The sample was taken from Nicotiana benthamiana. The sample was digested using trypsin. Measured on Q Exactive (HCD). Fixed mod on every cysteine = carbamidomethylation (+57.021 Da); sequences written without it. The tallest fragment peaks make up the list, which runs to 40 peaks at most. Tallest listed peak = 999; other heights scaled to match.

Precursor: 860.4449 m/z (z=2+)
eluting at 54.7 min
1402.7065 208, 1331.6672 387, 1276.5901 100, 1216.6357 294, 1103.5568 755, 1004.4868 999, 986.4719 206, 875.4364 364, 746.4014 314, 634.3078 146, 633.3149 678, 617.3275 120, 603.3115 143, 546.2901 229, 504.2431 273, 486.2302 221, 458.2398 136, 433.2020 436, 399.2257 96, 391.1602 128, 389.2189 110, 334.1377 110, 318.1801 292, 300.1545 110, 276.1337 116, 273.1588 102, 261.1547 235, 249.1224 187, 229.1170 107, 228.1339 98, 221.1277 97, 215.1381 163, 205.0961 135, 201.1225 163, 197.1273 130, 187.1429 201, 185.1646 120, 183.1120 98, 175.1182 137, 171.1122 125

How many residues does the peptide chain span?
Residues: 17.

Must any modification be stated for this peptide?
No reportable modification.

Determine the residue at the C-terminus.
Lysine (K).

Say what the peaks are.
  261.1547 y3 +GGK
  433.2020 y5 +GD
  546.2901 y6 +L
  633.3149 y7 +S
  746.4014 y8 +I
  875.4364 y9 +E
  1004.4868 y10 +E
  1103.5568 y11 +V
  1216.6357 y12 +L
  1331.6672 y13 +D
  1402.7065 y14 +A
  171.1122 b2 +LG
  318.1801 b3 +F
  389.2189 b4 +A
  504.2431 b5 +D
  617.3275 b6 +L
  986.4719 y10-H2O
  486.2302 b5-H2O
  183.1120 int(IS-H2O)
  201.1225 int(IS)
  205.0961 int(GF)
  229.1170 int(DL)
  276.1337 int(GFA)
  300.1545 int(ADL)
  334.1377 int(FAD)
  391.1602 int(GFAD)
  399.2257 int(ADLV)

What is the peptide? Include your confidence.
LGFADLVEEISLGDGGK
Conf.: 0.99